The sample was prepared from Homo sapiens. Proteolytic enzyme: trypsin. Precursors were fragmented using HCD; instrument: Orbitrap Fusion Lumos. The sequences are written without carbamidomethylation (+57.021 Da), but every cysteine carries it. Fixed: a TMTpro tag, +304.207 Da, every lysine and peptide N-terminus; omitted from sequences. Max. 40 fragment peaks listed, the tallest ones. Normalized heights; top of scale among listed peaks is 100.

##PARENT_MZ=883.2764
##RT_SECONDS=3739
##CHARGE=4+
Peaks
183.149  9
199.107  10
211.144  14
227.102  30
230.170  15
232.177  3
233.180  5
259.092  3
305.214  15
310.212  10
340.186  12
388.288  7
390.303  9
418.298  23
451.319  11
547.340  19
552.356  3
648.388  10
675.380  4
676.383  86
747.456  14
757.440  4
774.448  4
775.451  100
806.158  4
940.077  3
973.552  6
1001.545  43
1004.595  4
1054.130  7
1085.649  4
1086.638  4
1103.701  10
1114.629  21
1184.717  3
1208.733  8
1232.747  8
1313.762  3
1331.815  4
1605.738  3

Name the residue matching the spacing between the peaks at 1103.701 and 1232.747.
That is a gap of 129.046, so it matches glutamate (E) (residue mass 129.043).

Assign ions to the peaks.
y1 +K = 451.32, y4 +GYK = 1103.70, y4++ = 552.36, y5 +E = 1232.75, y6 +V = 1331.82, y8++ +DK = 940.08, y9++ +E = 1004.60, y10++ +V = 1054.13, y13++ +PLV = 1208.73, y13+++ = 806.16, b1 +I = 418.30, b2 +E = 547.34, b3 +E = 676.38, b4 +V = 775.45, b6 +PE = 1001.55, b7 +L = 1114.63, b4-H2O = 757.44, a1 = 390.30, a3 = 648.39, a4 = 747.46, a6 = 973.55, a7 = 1086.64, int(LP-CO) = 183.15, int(PE-CO) = 199.11, int(LP) = 211.14, int(PE) = 227.10, int(EE) = 259.09, int(PLV) = 310.21, int(PEL) = 340.19, cleaved tag = 305.21

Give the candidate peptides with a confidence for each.
IEEVPELPLVVEDKVEGYKK
Confidence: very strong
Other contenders: none close